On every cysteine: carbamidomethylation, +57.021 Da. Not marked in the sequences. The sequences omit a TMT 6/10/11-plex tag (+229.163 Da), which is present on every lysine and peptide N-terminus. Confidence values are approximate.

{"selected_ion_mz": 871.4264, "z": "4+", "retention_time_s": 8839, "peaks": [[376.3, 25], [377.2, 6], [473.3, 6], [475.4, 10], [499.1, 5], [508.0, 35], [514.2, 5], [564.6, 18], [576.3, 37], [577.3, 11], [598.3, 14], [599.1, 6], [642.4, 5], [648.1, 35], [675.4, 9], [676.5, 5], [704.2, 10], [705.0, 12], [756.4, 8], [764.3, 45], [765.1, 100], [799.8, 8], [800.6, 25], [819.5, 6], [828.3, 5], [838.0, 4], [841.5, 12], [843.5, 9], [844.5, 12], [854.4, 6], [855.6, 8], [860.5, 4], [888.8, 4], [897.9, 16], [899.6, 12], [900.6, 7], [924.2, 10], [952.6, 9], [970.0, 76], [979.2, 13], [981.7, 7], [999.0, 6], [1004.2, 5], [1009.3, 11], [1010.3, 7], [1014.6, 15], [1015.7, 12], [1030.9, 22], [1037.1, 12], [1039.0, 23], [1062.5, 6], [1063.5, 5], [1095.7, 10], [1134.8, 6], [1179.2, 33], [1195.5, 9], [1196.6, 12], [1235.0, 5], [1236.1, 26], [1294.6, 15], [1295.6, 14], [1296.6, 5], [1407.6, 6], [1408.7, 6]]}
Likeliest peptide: CQCSDEWVLDDCSAPFGVLPNQVTVK (99%)
Formula: C145[13C]8H238N36[15N]2O48S3; Theoretical neutral mass: 3481.6722 Da; Intensity explained: 53%; Bonds covered: 14 of 25; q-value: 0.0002; Neutral mass: 3481.676 Da; Order taken from the database: C1-S4, D5-E6, D10-C12, S13-A14, P15-F16, G17-V18, P20-Q22
Assigned peaks: {"376.3": "y1 +K", "475.4": "y2 +V", "576.3": "y3 +T", "675.4": "y4 +V", "1014.6": "y7 +PNQ", "508.0": "y7 2+", "564.6": "y8 2+ +L", "642.4": "y10 2+ +GV", "764.3": "y12 2+ +PF", "843.5": "y14 2+ +SA", "1039.0": "y17 2+ +DDC", "765.1": "b4", "1009.3": "b6 +DE", "1195.5": "b7 +W", "598.3": "b7 2+", "1294.6": "b8 +V", "648.1": "b8 2+", "1407.6": "b9 +L", "1235.0": "b19 2+", "899.6": "y6-H2O or b12 2+", "377.2": "y1 isotope", "577.3": "y3 isotope", "676.5": "y4 isotope", "1010.3": "b6 isotope", "1015.7": "y7 isotope", "1295.6": "b8 isotope", "1408.7": "b9 isotope"}

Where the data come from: The sample material stems from Paratrimastix pyriformis. Sample details: material: cells; tmt channels: differential centrifugation subcellular fractions (LOPIT). The digestion used trypsin. Mass spectrometer: Orbitrap Fusion. Fragmentation method: CID. Fragments were measured at unit resolution, so match them within 0.5 m/z.